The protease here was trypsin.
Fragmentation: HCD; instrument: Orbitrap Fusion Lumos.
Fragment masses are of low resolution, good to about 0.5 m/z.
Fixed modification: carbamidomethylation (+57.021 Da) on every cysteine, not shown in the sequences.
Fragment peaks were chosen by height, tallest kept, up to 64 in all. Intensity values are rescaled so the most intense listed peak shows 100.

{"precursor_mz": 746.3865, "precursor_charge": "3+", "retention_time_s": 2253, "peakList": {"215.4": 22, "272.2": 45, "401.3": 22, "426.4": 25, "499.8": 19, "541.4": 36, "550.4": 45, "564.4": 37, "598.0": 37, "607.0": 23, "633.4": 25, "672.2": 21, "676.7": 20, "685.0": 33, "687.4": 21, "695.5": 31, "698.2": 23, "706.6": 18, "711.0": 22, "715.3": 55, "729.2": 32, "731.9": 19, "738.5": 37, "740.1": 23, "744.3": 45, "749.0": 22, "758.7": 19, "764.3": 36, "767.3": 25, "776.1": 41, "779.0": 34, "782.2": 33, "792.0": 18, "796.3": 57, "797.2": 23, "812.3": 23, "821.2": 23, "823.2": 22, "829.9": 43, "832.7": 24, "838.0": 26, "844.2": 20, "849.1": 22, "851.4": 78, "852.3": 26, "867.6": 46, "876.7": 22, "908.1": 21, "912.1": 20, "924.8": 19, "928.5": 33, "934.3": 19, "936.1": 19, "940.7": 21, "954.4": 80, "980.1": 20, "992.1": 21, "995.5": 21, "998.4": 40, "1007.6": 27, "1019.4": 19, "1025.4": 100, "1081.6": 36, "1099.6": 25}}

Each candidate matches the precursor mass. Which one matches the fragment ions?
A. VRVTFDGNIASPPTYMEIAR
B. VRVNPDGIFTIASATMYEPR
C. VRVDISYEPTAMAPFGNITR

Select B (VRVNPDGIFTIASATMYEPR). Matches (b and y ions) = 3 for A, 17 for B and 2 for C.

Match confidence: 99%
Ions assigned:
272.2  y2+
401.3  y3+
426.4  b8++
499.8  b9++
550.4  b10++
564.4  y4+
607.0  b11++
633.4  b12-H2O++
695.5  y5+
738.5  b7+
779.0  y14++
796.3  y6+
797.2  y6+ isotope
851.4  b8+
852.3  b8+ isotope
867.6  y7+
954.4  y8+
998.4  b9+
1025.4  y9+
1099.6  b10+